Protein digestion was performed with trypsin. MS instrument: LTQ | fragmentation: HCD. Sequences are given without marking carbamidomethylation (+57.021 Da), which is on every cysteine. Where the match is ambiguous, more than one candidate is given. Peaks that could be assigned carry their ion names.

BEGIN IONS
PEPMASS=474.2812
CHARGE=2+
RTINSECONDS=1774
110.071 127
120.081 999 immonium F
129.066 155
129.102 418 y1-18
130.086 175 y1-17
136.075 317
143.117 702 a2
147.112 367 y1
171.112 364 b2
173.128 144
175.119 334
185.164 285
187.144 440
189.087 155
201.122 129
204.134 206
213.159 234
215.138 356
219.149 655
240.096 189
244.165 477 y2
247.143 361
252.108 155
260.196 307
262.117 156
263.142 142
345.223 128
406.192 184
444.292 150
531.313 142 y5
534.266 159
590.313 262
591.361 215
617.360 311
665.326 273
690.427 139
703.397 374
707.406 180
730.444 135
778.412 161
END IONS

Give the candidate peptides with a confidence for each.
1. VAFVSSIPK | 0.98

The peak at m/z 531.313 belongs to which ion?
The peak at m/z 531.313 comes from y5, that is, the last 5 residues (SSIPK), charge 1+.

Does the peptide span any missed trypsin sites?
Zero.